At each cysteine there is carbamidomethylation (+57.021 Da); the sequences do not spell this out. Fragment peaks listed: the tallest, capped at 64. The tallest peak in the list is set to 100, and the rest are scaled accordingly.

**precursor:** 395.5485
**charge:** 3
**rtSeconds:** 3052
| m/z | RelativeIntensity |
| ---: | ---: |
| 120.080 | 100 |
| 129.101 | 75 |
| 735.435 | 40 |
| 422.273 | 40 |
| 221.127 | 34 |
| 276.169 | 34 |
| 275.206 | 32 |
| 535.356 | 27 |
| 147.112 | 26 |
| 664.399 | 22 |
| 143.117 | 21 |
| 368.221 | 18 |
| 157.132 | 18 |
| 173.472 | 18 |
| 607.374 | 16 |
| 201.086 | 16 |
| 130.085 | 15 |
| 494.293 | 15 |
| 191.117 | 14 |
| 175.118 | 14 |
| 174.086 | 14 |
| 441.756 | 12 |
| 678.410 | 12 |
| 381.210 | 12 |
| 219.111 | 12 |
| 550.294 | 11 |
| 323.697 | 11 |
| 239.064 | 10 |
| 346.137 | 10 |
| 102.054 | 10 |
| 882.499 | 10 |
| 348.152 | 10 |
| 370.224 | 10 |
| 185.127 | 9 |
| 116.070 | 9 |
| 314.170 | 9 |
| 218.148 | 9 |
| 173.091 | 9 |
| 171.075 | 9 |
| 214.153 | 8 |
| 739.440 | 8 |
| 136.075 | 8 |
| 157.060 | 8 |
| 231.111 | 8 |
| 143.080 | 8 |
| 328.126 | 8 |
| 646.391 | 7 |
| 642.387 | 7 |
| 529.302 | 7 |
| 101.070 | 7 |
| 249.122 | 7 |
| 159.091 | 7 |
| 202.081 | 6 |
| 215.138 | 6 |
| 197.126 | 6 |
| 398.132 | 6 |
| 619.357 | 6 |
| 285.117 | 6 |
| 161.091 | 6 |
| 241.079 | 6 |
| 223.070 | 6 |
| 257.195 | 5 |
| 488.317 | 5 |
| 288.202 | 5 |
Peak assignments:
102.054: immonium E
120.080: immonium F
129.101: y1-H2O
130.085: y1-NH3
147.112: y1
173.091: internal AE-CO
174.086: a2
191.117: internal FA-CO
201.086: internal AE
202.081: b2
219.111: internal FA
221.127: internal TF-CO
231.111: internal TF-H2O
249.122: internal TF
257.195: y2-H2O
275.206: y2
276.169: internal FK
285.117: b3-H2O
314.170: internal AEI
323.697: y5-H2O 2+
348.152: internal FAE
368.221: y6 2+
422.273: y3
441.756: y7 2+
535.356: y4
646.391: y5-H2O
664.399: y5
735.435: y6
882.499: y7
Shortlist: {"NSTFAEIFKK": 0.99}
Modifications: none
Bond coverage: 8 of 9
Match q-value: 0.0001

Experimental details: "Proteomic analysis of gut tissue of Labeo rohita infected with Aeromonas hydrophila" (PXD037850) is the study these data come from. Sample: Labeo rohita. Conditions of this sample: material: intestine tissue; treatment: vehicle (PBS injection); time: 48 hours post infection. Enzyme: trypsin. MS2 spectra: HCD, acquired on Orbitrap Fusion.